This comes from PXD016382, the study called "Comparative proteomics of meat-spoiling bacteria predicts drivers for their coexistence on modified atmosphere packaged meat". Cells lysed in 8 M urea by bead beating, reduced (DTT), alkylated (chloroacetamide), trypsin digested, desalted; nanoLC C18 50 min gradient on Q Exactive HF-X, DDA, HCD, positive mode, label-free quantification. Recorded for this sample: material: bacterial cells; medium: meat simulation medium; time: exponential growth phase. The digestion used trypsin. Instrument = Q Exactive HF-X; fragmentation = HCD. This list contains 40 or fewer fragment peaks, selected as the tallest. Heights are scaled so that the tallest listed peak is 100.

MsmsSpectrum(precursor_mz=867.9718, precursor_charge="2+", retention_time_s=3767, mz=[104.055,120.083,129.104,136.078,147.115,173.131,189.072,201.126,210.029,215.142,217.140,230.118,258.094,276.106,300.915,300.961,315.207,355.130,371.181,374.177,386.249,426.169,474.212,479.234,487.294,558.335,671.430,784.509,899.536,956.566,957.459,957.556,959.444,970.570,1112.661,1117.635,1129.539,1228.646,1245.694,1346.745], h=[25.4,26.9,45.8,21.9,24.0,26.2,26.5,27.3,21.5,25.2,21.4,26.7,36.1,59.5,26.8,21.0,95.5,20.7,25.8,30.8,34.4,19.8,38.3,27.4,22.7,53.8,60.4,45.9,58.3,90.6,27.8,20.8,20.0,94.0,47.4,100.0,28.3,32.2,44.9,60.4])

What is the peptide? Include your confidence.
GMSLTQFADIIATAPAK
Conf.: 99%

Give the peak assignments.
104.055 = immonium M | 120.083 = immonium F | 129.104 = y1-H2O+ | 147.115 = y1+ | 189.072 = b2+ | 201.126 = y2-NH3+ | 215.142 = int. LT | 230.118 = int. TQ | 258.094 = b3-H2O+ | 276.106 = b3+ | 315.207 = y3+ | 371.181 = b4-H2O+ | 386.249 = y4+ | 487.294 = y5+ | 558.335 = y6+ | 784.509 = y8+ | 899.536 = y9+ | 970.570 = y10+ | 1117.635 = y11+ | 1245.694 = y12+ | 1346.745 = y13+

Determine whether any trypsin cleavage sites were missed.
Zero.

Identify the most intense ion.
The peak at m/z 1117.635 comes from y11+, that is, the last 11 residues (FADIIATAPAK), charge 1+.

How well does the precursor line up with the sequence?
The calculated m/z is 867.9584, so the error is +15.5 ppm.